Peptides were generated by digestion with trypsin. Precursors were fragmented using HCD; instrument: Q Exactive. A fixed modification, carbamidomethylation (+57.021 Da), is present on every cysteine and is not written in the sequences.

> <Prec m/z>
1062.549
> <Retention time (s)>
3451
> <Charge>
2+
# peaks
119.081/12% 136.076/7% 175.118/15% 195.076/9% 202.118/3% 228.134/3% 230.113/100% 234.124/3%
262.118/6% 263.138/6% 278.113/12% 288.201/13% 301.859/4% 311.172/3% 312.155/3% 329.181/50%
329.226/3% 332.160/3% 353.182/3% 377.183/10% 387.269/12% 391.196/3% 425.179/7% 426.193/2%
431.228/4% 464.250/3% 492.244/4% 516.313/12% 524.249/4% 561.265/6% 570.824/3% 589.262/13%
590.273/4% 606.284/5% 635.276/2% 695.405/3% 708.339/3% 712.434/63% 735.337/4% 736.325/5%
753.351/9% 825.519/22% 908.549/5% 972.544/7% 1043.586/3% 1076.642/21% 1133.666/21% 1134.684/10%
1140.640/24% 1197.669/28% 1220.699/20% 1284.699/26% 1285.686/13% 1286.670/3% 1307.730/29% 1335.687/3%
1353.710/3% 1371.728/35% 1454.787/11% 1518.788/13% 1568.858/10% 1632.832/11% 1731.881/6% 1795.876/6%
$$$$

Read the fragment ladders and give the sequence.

From precursor m/z 1062.549 and charge 2+, the neutral mass comes to 2123.083 Da.

From the C-terminus, the y series, with water plus one proton (19.018) as its origin:
y1 175.118: +156.100 = R
y2 288.201: +113.083 = L/I
y3 387.269: +99.068 = V
y4 516.313: +129.044 = E
y6 712.434: +196.121 = a gap that fits P + V (order open)
y7 825.519: +113.085 = L/I
y8 972.544: +147.025 = M(+15.99)
y9 1043.586: +71.042 = A
y10 1140.640: +97.054 = P
y11 1197.669: +57.029 = G
y12 1284.699: +87.030 = S
y13 1371.728: +87.029 = S
y14 1518.788: +147.060 = F
y15 1632.832: +114.044 = N
y16 1795.876: +163.044 = Y
MH+ - last y ion: 328.21 = unidentified residues

In the b series, reading runs from the N-terminus and begins at a proton (1.007):
b2 230.113: +229.106 = a gap that fits Q + T (order open)
b3 329.181: +99.068 = V
b4 492.244: +163.063 = Y
b5 606.284: +114.040 = N
b6 753.351: +147.067 = F

What the steps support is {229.106}VYNFSSGPAM[Oxidation]L{196.121}EVLR; they leave the rest open. L stands for leucine or isoleucine, which have the same mass.

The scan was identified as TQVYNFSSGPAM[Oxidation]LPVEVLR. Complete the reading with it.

229.106: TQ, 229.106 by calculation
196.121: PV, 196.121 by calculation
Calculated mass 2123.072 Da; observed 2123.083 Da.

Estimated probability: 99%
Peak assignments:
136.076 immonium Y
175.118 y1
202.118 a2
228.134 int QV
230.113 b2
234.124 int NF-CO
262.118 int NF
263.138 int VY
278.113 int YN
288.201 y2
311.172 b3-H2O
312.155 b3-NH3
329.181 b3
377.183 int VYN
387.269 y3
391.196 int QVY
425.179 int YNF
464.250 a4
492.244 b4
516.313 y4
524.249 int VYNF
570.824 y10++
589.262 b5-NH3
606.284 b5
695.405 y6-NH3
712.434 y6
735.337 b6-H2O
736.325 b6-NH3
753.351 b6
825.519 y7
908.549 y8-CH4SO
972.544 y8
1043.586 y9
1076.642 y10-CH4SO
1133.666 y11-CH4SO
1140.640 y10
1197.669 y11
1220.699 y12-CH4SO
1284.699 y12
1307.730 y13-CH4SO
1353.710 y13-H2O
1371.728 y13
1454.787 y14-CH4SO
1518.788 y14
1632.832 y15
1795.876 y16